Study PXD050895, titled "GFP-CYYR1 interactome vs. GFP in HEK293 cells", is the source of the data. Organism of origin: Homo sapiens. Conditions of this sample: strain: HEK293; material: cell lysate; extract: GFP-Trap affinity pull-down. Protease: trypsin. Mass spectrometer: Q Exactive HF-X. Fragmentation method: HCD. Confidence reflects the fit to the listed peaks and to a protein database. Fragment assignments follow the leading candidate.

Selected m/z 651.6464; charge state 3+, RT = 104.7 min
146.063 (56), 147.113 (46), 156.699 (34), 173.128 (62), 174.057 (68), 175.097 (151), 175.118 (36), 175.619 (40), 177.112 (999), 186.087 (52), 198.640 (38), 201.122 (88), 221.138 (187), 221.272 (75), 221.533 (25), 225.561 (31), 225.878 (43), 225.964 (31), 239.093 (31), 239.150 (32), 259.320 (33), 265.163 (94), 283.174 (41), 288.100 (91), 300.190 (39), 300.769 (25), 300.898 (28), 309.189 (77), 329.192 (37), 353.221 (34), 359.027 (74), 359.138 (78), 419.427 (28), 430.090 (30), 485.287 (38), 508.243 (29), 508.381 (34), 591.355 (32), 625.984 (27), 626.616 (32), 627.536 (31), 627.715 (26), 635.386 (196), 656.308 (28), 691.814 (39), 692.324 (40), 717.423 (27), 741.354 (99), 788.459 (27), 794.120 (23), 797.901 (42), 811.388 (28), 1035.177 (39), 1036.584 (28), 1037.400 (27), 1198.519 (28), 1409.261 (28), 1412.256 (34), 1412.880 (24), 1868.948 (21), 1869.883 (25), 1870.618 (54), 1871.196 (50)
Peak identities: y1 = 175.118; y3 = 329.192; y7 = 811.388; y10 = 1198.519; y11++ = 656.308; y12++ = 691.814; y13++ = 741.354; y14++ = 797.901; b1 = 174.057; b2 = 288.100; b3 = 359.138; a1 = 146.063
Possible sequences:
* [+42.0106]-MNAIVALCHFCELHGPR - high
Modified residues: acetylation on the N-terminus
Intensity explained: 16%
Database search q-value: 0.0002
From protein: Folliculin (FLCN, Q8NFG4)
Protein positions: 1-17
Taxon: Homo sapiens
Precursor neutral mass: 1951.917 Da